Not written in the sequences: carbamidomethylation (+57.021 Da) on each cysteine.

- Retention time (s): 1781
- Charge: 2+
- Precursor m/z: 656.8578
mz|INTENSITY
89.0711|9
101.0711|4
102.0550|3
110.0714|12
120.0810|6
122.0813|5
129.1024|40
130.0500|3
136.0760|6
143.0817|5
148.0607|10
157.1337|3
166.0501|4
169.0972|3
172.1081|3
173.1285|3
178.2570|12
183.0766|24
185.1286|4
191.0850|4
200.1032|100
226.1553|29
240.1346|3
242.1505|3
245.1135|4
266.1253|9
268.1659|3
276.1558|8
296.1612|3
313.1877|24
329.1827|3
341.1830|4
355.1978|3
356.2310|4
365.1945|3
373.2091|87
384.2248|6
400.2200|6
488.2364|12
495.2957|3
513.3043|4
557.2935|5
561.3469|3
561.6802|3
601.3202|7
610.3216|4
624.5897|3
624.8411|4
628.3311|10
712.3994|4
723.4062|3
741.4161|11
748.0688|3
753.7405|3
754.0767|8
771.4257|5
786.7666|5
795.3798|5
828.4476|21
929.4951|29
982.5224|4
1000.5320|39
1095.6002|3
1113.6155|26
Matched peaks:
- y(1) +E, 148.0607
- y(2) +K, 276.1558
- y(3) +P, 373.2091
- y(4) +D, 488.2364
- y(5) +I, 601.3202
- y(7) +GI, 771.4257
- y(8) +G, 828.4476
- y(9) +T, 929.4951
- y(10) +A, 1000.5320
- y(11) +I, 1113.6155
- b(2) +AQ, 200.1032
- b(3) +I, 313.1877
- b(4) +A, 384.2248
- b(8), 712.3994
- y(1)-H2O, 130.0500
- y(3)-H2O, 355.1978
- y(10)-H2O, 982.5224
- y(11)-H2O, 1095.6002
- b(2)-NH3, 183.0766
- b(3)-NH3, 296.1612
- a(2), 172.1081
- a(4), 356.2310
- int IA-CO, 157.1337
- int IA, 185.1286
- int PK, 226.1553
- int QI, 242.1505
- int TGGI, 329.1827
- int DPK, 341.1830
- imm Q, 101.0711
- imm E, 102.0550
Top hit: AQIATGGIIDPKE, near certain, 99%
Modified residues: none; Chemical formula: C57H97N15O20; Monoisotopic mass: 1311.7034 Da; Share of listed intensity explained: 69%; Backbone bonds with an ion: 10 of 12; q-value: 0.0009; From protein: Desmoplakin (DSP, P15924)

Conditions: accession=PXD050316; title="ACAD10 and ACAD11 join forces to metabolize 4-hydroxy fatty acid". Source species: Homo sapiens. Sample conditions: material: cell lysate affinity pull-down; extract: anti-HA pull-down. Proteolytic enzyme: Glu-C. Instrument: Orbitrap Fusion Lumos; fragmentation: HCD.